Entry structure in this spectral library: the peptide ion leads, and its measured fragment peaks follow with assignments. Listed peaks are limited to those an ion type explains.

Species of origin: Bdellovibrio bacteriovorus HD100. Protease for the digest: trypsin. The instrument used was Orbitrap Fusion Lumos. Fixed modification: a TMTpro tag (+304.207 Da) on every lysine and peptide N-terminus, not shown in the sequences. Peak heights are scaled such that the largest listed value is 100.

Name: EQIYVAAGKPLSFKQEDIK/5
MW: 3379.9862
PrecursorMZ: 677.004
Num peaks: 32
136.076 51 imm Y
235.145 4 YV-CO internal
263.140 2 YV internal
298.176 2 PLS internal
305.214 15 intact tag
334.175 2 YVA internal
434.257 14 b1
451.321 18 y1
490.330 15 GK internal
534.319 4 a2
561.367 16 KQ internal
562.315 61 b2
564.403 16 y2
605.032 6 y10(3+)
632.405 21 AAGK internal
647.406 8 a3
675.399 100 b3
679.436 7 y3
758.453 5 y7(2+)
768.135 25 y12(3+)
784.967 13 b9(2+)
791.815 24 y13(3+)
801.971 16 y8(2+)
815.493 37 y14(3+)
838.462 51 b4
848.518 20 y15(3+)
902.869 4 y16(3+)
903.200 8 y16(3+) 13C
907.039 46 y10(2+)
936.531 6 y5
937.530 11 b5
1008.567 3 b6
Reliability: 99%

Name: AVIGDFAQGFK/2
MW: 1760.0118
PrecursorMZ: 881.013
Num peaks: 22
305.214 52 intact tag
348.256 23 a1
376.251 84 b1
451.320 73 y1
475.321 89 b2
588.404 63 b3
598.391 18 y2
638.386 31 y3-NH3
655.410 59 y3
760.451 100 b5
766.444 25 y4-NH3
783.470 24 y4
854.504 43 y5
872.490 21 p-NH3(2+)
907.521 60 b6
978.558 47 b7
1001.580 53 y6
1106.620 31 b8
1163.634 27 b9
1173.620 59 y8
1286.715 34 y9
1385.770 35 y10
Reliability: 99%

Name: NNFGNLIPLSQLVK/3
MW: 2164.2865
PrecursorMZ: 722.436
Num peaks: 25
298.175 4 PLS internal
305.213 2 intact tag
319.138 2 NFG internal
329.181 3 LSQ internal
451.319 22 y1
533.298 10 b2
539.317 5 PLSQL internal
544.853 6 y7(2+)
550.387 23 y2
663.471 11 y3
680.367 5 b3
737.388 5 b4
774.500 2 y4-NH3
791.533 3 y4
808.487 100 y12-NH3(2+)
823.437 2 a5
851.430 32 b5
878.560 6 y5
936.519 5 a6
964.514 26 b6
991.645 2 y6
1049.606 2 a7
1060.573 1 b7-NH3
1077.598 18 b7
1088.697 14 y7
Reliability: 99%